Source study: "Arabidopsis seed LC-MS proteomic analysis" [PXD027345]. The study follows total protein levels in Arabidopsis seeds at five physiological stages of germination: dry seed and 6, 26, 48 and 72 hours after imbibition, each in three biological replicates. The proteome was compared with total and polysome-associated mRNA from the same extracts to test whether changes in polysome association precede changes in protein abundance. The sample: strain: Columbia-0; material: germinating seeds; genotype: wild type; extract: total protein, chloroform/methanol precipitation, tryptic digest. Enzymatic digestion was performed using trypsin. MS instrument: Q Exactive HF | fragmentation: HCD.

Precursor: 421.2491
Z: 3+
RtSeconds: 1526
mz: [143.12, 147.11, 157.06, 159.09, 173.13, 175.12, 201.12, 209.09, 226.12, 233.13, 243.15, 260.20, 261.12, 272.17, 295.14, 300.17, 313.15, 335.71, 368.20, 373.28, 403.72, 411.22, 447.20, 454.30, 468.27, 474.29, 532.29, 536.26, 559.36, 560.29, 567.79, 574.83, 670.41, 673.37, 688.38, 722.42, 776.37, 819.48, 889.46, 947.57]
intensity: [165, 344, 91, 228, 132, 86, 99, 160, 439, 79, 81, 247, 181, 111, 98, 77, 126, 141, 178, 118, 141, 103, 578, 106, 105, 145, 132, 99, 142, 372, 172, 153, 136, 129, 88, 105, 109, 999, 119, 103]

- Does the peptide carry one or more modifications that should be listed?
  Negative.

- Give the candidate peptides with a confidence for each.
  LSNKPYWIIK
Conf.: 0.99

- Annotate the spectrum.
  147.11 y(1); 260.20 y(2); 373.28 y(3); 559.36 y(4); 722.42 y(5); 819.48 y(6); 947.57 y(7); 474.29 y(7)++; 574.83 y(9)++; 201.12 b(2); 889.46 b(7); 173.13 a(2); 233.13 internal-PY-CO; 243.15 internal-NK; 261.12 internal-PY; 272.17 internal-WI-CO; 300.17 internal-WI; 447.20 internal-PYW; 560.29 internal-PYWI; 673.37 internal-PYWII; 159.09 imm. W